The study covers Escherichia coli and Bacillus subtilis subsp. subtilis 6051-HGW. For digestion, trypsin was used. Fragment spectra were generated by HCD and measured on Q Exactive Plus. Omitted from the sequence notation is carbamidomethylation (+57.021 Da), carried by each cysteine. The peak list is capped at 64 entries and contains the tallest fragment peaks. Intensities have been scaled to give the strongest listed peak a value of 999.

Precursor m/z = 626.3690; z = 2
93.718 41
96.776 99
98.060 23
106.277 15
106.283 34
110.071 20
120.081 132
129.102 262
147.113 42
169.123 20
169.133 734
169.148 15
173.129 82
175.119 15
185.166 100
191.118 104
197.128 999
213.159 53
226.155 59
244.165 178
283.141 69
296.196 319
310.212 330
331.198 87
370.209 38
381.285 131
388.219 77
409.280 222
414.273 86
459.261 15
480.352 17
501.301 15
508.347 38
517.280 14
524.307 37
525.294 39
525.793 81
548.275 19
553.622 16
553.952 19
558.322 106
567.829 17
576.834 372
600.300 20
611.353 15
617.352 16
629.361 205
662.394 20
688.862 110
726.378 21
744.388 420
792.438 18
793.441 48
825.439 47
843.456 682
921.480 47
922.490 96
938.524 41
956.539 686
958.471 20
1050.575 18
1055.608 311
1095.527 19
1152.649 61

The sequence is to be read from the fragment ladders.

The precursor at m/z 626.3690 with charge 2+ has a neutral mass of 1250.723 Da.

We read the y series from the C-terminus, starting from water plus a proton (19.018):
y1 147.113: +128.095 = K
y2 244.165: +97.052 = P
y3 331.198: +87.033 = S
y4 388.219: +57.021 = G
y5 501.301: +113.082 = L/I
y6 558.322: +57.021 = G
y7 629.361: +71.039 = A
y8 744.388: +115.027 = D
y9 843.456: +99.068 = V
y10 956.539: +113.083 = L/I
y11 1055.608: +99.069 = V
Going from the last y ion to the whole peptide (MH+): 196.12 = maybe P + V; order not shown

The b-ion series, read from the N-terminus, with a start of 1.007 (one proton):
b2 197.128: +196.121 = maybe P + V; order not shown
b3 296.196: +99.068 = V
b4 409.280: +113.084 = L/I
b5 508.347: +99.067 = V

Together the steps give [gap 196.121]VLVDAGLGSPK, with each open stretch written as its mass. Mass does not tell L from I, so L stands for either.

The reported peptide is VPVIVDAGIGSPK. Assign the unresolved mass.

196.121: VP, 196.121 by calculation
Total: 1250.723 Da calculated, 1250.723 Da from the precursor.

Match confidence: 0.99
Peaks accounted for: 129.10 = y1-H2O; 147.11 = y1; 169.13 = a2; 185.17 = VI-CO internal; 197.13 = b2; 213.16 = VI internal; 226.16 = y2-H2O; 244.17 = y2; 296.20 = b3; 310.21 = PVI internal; 331.20 = y3; 370.21 = y4-H2O; 381.29 = a4; 388.22 = y4; 409.28 = b4; 480.35 = a5; 501.30 = y5; 508.35 = b5; 524.31 = PVIVD internal; 558.32 = y6; 567.83 = y12-H2O^2; 576.83 = y12^2; 611.35 = y7-H2O; 629.36 = y7; 726.38 = y8-H2O; 744.39 = y8; 825.44 = y9-H2O; 843.46 = y9; 938.52 = y10-H2O; 956.54 = y10; 1055.61 = y11